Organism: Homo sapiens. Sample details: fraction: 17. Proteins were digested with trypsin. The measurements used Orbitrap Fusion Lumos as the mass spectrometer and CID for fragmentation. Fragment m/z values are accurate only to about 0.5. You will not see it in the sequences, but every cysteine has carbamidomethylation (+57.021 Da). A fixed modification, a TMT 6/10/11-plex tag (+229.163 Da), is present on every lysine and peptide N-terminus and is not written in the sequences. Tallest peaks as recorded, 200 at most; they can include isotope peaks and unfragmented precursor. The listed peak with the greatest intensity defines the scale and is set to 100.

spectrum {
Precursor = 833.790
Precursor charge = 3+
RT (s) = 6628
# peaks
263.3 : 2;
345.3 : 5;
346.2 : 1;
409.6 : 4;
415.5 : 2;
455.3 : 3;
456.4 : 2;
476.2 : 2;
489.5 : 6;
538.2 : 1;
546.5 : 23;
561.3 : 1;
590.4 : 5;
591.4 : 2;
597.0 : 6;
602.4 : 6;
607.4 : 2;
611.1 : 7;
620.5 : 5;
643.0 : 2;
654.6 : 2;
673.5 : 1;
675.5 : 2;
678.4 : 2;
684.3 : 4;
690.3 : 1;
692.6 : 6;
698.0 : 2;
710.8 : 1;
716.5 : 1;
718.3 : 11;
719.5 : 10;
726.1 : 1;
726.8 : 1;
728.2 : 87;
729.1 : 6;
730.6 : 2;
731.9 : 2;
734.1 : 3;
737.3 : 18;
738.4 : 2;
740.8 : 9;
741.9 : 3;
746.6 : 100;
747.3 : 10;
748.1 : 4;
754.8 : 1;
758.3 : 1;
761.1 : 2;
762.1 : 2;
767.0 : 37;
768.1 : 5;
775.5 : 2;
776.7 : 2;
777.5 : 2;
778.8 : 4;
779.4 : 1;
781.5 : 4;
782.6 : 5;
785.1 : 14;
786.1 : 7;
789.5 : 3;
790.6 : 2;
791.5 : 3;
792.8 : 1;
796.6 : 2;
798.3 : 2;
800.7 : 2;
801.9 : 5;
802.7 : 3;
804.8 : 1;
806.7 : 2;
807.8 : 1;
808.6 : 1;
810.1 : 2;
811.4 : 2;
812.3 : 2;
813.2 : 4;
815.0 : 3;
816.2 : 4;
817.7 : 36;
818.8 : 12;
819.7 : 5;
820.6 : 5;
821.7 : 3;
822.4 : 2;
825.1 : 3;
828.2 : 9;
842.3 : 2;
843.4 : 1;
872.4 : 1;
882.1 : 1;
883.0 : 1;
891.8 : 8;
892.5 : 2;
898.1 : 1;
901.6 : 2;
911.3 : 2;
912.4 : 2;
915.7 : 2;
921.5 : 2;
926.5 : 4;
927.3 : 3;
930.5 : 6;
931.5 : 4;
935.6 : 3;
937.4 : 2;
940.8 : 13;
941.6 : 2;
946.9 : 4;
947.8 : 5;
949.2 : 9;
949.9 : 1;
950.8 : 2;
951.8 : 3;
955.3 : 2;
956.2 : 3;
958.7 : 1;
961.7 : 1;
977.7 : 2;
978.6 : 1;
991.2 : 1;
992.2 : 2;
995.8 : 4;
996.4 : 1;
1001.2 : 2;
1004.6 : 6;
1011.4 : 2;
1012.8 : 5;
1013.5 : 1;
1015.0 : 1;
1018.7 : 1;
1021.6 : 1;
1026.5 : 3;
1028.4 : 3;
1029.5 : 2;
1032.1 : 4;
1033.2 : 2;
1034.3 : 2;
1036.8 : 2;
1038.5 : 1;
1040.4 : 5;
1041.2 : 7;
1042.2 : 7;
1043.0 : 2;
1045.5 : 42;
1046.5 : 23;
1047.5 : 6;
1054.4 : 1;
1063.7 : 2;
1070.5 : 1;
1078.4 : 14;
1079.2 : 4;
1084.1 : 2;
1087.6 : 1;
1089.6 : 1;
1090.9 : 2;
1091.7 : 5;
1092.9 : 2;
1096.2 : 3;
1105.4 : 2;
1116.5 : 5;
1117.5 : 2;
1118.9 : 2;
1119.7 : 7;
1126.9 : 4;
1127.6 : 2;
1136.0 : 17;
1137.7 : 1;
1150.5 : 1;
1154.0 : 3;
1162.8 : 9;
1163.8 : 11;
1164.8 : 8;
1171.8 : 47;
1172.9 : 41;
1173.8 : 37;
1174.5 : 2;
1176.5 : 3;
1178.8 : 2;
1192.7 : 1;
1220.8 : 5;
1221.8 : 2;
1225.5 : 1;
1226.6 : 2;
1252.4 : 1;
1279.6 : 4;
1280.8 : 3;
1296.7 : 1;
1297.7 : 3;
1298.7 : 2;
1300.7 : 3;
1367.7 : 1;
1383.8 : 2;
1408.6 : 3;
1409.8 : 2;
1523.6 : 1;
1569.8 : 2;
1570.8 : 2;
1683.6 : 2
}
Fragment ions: b13^3 at 746.6, y8^2 at 728.2, b7 at 1045.5, b5 at 817.7, b7+i at 1046.5, y5^2 at 546.5, y9^2 at 785.1, y14^2 at 1078.4, b12^2 at 940.8, b5+i at 818.8, b4 at 718.3, b13-H2O^3 or b13-NH3^3 at 740.8, b6 at 930.5, y7^2 at 692.6, b3 at 590.4, y13^2 at 1012.8, y3 at 620.5, b1 at 345.3, y5 at 1091.7, b8 at 1116.5, y6 at 1220.8, b9 at 1279.6, b6+i at 931.5, b10 at 1408.6, b9+i at 1280.8, y7 at 1383.8, b3+i at 591.4, y4 at 977.7, y5+i at 1092.9, b8+i at 1117.5, y9 at 1569.8, y6+i at 1221.8, b10+i at 1409.8, y9+i at 1570.8, y4+i at 978.6
Candidate sequences:
1. DMNQVLDAYENKKPF [99%]
Modified residues: only the fixed ones | Elemental formula: C104[13C]12H182N23[15N]3O32S | Calculated mass: 2498.3448 Da | Cleavages seen: 13 of 14 | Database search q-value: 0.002 | Protein match: Tryptophan--tRNA ligase, cytoplasmic (WARS1, P23381) | Protein positions: 142-156 | Species: Homo sapiens | Cleavage: one end was not made by the enzyme